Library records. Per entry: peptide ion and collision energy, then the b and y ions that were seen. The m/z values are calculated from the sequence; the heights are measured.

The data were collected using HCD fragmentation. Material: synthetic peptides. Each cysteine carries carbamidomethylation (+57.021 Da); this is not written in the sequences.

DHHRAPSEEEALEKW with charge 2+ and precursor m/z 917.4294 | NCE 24
BEGIN PEAKS
- 815.384=1000 b_14++
- 859.916=1000 y_14++
- 751.337=520 b_13++
- 333.192=250 y_2
- 630.274=200 b_11++
- 791.386=190 y_13++
- 686.816=150 b_12++
- 462.235=100 y_3
- 617.290=70 b_5
- 253.093=60 b_2
- 546.253=60 b_4
- 594.755=50 b_10++
- 646.356=50 y_5
- 930.418=50 b_8
- 1372.624=50 b_12
- 575.319=40 y_4
- 1059.460=40 b_9
- 1188.503=40 b_10
- 390.152=30 b_3
- 775.398=30 y_6
- 904.441=30 y_7
- 1259.540=30 b_11
- 1501.667=30 b_13
- 1217.568=20 y_10
- 1288.606=20 y_11
END PEAKS

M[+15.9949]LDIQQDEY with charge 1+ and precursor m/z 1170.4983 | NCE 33
BEGIN PEAKS
- 376.154=1000 b_3
- 261.127=610 b_2
- 489.238=320 b_4
- 617.296=140 b_5
- 682.268=50 y_5
- 182.081=40 y_1
- 860.382=40 b_7
- 745.355=30 b_6
END PEAKS

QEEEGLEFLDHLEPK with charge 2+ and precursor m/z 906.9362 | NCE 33
BEGIN PEAKS
- 244.166=1000 y_2
- 623.351=360 y_5
- 998.531=360 y_8
- 1127.573=340 y_9
- 1297.679=280 y_11
- 258.108=240 b_2
- 738.378=220 y_6
- 851.462=180 y_7
- 147.113=120 y_1
- 373.208=120 y_3
- 387.151=120 b_3
- 486.292=100 y_4
- 1426.721=100 y_12
- 1240.657=80 y_10
- 1555.764=60 y_13
- 649.343=50 y_11++
- 778.386=40 y_13++
- 573.215=20 b_5
- 713.864=20 y_12++
- 842.907=20 y_14++
- 1327.580=20 b_11
- 815.342=10 b_7
- 1569.707=10 b_13
END PEAKS

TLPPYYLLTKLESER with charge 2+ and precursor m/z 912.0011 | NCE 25
BEGIN PEAKS
- 804.935=1000 y_13++
- 215.139=20 b_2
- 1511.810=20 y_12
- 756.409=10 y_12++
- 975.547=10 y_8
- 1088.631=10 y_9
- 1608.863=10 y_13
END PEAKS

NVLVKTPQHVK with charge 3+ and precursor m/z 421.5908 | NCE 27
BEGIN PEAKS
- 525.327=1000 y_9++
- 608.352=540 y_5
- 419.251=520 y_7++
- 709.399=440 y_6
- 468.785=390 y_8++
- 837.494=360 y_7
- 214.119=300 b_2
- 147.113=90 y_1
- 383.240=90 y_3
- 574.861=90 y_10++
- 246.181=60 y_2
- 327.203=60 b_3
- 304.679=40 y_5++
- 355.203=40 y_6++
- 936.562=30 y_8
- 511.299=20 y_4
END PEAKS

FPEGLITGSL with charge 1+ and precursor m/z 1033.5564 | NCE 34
BEGIN PEAKS
- 544.277=1000 b_5
- 431.193=520 b_4
- 657.361=400 b_6
- 245.128=350 b_2
- 374.171=240 b_3
- 377.203=120 y_4
- 886.488=120 y_9
- 758.408=100 b_7
- 219.134=80 y_2
- 490.287=70 y_5
- 815.430=60 b_8
- 276.155=40 y_3
- 902.462=40 b_9
- 132.102=20 y_1
- 660.393=10 y_7
END PEAKS

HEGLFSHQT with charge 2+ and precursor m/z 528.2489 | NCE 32
BEGIN PEAKS
- 267.109=1000 b_2
- 468.720=840 b_8++
- 671.315=710 b_6
- 789.389=400 y_7
- 404.690=370 b_7++
- 808.374=340 b_7
- 437.214=260 b_4
- 248.124=220 y_2
- 385.183=220 y_3
- 472.215=150 y_4
- 584.283=150 b_5
- 120.066=110 y_1
END PEAKS

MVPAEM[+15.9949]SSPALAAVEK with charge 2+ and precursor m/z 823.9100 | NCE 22
BEGIN PEAKS
- 708.856=1000 y_14++
- 1416.704=30 y_14
- 798.472=20 y_8
- 231.116=10 b_2
- 972.536=10 y_10
- 1119.571=10 y_11
END PEAKS

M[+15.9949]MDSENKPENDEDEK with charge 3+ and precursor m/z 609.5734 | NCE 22
BEGIN PEAKS
- 774.818=1000 y_13++
- 609.268=830 y_10++
- 717.305=440 y_12++
- 776.282=270 b_13++
- 276.155=220 y_2
- 279.083=210 b_2
- 840.339=170 y_14++
- 975.390=120 y_8
- 488.199=110 y_8++
- 394.110=80 b_3
- 673.789=80 y_11++
- 654.248=40 b_11++
- 520.225=30 y_4
- 749.295=30 y_6
- 852.323=30 b_7
- 147.113=20 y_1
- 481.142=20 b_4
- 552.246=20 y_9++
- 724.228=10 b_6
END PEAKS